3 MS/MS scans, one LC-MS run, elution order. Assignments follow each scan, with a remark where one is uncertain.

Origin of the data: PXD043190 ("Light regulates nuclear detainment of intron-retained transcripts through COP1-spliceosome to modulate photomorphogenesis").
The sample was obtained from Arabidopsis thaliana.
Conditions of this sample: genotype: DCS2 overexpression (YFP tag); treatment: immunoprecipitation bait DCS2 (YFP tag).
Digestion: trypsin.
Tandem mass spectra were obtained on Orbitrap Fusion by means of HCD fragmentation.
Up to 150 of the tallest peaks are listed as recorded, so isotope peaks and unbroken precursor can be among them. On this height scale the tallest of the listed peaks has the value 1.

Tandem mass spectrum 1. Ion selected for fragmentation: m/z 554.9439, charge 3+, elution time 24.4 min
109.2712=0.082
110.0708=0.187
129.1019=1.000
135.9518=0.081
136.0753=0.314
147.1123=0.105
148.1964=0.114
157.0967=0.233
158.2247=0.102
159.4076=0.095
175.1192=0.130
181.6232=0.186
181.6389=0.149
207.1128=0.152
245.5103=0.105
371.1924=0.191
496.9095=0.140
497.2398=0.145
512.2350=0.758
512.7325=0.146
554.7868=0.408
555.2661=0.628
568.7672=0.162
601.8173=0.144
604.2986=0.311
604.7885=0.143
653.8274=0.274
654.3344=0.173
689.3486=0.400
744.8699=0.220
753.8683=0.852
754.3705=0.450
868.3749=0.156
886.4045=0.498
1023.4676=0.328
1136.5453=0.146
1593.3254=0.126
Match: GVEAVAIHGGKD(-h2o)QEDR (unlikely, 35%); alternatively GVEAVAIHGGKDQED(-h2o)R (unlikely, 35%); alternatively GVEAVAIHGGKDQE(-h2o)DR (unlikely, 15%)
The peaks do not settle the modification site.
Fragment matches under the best match:
110.0708  Imm-H
129.1019  a2
157.0967  b2
175.1192  y1
371.1924  int(EAVA)
512.2350  y9²⁺
512.7325  y9²⁺ M+1
568.7672  y10²⁺
604.2986  y11²⁺
653.8274  y12²⁺
654.3344  y12²⁺ M+1
689.3486  y13²⁺
744.8699  b15²⁺
753.8683  y14²⁺
754.3705  y14²⁺ M+1
886.4045  y8
1023.4676  y9
1136.5453  y10

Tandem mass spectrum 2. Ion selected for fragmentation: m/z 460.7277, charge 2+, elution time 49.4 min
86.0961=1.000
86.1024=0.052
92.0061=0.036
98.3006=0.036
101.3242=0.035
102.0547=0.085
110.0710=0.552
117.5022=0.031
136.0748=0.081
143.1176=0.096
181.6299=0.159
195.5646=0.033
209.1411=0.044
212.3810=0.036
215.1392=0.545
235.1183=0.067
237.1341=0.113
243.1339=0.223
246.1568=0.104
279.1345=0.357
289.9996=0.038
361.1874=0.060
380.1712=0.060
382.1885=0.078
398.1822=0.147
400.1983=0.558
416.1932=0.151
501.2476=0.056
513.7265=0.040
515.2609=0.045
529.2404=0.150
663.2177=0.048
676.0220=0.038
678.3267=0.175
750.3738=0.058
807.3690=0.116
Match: LEYVHPY (confident, 99%)
Elemental formula: C45H61N9O12
Peptide ends: one end was not made by the enzyme
Fragment matches:
86.0961  Imm-L/I
102.0547  Imm-E
110.0710  Imm-H
136.0748  Imm-Y
209.1411  int(VH-CO)
215.1392  a2
235.1183  int(HP)
237.1341  int(VH)
243.1339  b2
279.1345  y2
361.1874  b6-H2O²⁺
398.1822  y3-H2O
400.1983  int(YVH)
416.1932  y3
515.2609  y4
529.2404  int(EYVH)
678.3267  y5
807.3690  y6

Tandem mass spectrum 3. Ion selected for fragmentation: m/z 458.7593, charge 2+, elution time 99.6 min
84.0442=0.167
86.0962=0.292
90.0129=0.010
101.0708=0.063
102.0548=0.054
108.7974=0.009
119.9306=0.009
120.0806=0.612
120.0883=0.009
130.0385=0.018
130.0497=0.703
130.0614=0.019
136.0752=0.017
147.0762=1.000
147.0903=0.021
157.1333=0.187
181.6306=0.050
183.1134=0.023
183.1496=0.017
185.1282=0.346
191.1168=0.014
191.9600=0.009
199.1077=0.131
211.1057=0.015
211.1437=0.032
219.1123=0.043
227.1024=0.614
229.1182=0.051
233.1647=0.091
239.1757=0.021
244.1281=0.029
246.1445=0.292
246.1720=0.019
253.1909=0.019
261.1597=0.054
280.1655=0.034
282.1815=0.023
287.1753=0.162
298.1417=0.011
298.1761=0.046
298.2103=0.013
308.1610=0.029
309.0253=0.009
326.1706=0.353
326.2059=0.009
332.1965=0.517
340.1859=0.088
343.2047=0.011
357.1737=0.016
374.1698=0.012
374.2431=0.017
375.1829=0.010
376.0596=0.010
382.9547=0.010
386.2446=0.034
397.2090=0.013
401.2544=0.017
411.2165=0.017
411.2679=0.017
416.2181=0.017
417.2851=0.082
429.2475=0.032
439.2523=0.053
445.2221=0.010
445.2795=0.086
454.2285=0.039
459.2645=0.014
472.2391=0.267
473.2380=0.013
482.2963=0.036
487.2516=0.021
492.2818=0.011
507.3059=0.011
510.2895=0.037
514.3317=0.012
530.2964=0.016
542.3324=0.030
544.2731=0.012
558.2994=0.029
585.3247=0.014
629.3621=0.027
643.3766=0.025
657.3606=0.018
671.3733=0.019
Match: FIALPENL (confident, 98%)
Elemental formula: C44H69N9O12
Peptide ends: one end was not made by the enzyme
Fragment matches:
84.0442  Imm-E-H2O
86.0962  Imm-L/I
102.0548  Imm-E
120.0806  Imm-F
229.1182  y2-NH3
233.1647  a2
246.1445  y2
261.1597  b2
282.1815  int(ALP)
298.2103  int(IAL)
332.1965  b3
340.1859  int(LPE)
357.1737  y3-H2O
375.1829  y3
417.2851  a4
445.2795  b4
454.2285  y4-H2O
472.2391  y4
473.2380  y4 M+1
542.3324  b5
585.3247  y5
643.3766  a6
671.3733  b6